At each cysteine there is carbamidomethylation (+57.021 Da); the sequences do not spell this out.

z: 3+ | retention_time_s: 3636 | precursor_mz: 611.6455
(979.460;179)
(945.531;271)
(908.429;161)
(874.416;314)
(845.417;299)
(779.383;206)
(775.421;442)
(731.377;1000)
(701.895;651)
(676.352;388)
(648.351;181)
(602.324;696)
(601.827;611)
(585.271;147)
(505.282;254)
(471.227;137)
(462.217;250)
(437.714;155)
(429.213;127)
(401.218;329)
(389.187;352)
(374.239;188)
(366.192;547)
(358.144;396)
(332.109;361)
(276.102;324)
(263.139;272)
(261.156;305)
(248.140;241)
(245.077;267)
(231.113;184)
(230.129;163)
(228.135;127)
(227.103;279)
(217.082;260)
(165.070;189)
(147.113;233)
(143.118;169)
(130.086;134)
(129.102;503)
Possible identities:
1. M[Oxidation]QLKPMEINPEMLNK via the M+1 peak - 90%
Chemical formula: C78H134N20O24S3
Bonds covered: 9 of 14
Neutral mass: 1831.915 Da (M+1 peak)
Order taken from the database: M1-Q2, K4-E7, P10-E11
Peak annotations: 731.377 is y6+; 366.192 is y6++; 129.102 is y1-H2O+; 358.144 is int(PME); 389.187 is b3+; 276.102 is b2+; 874.416 is b7+; 261.156 is y2+; 845.417 is y7+; 505.282 is y4+; 147.113 is y1+; 374.239 is y3+; 437.714 is b7++; 585.271 is int(PMEIN); 471.227 is int(PMEI); 130.086 is y1-NH3+
Probably co-isolated: QFGIVTIGEEK (2+, m/z 610.83): 462.217 is y4+; 676.352 is y6+; 775.421 is y7+; 945.531 is y9+

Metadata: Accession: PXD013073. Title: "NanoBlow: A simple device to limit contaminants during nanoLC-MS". The sample originates from Mus musculus. Conditions of this sample: material: brain tryptic digest; dose: 100 ng peptide injected. The protease here was trypsin. The peptide ions were fragmented by HCD; the mass spectrometer was Q Exactive.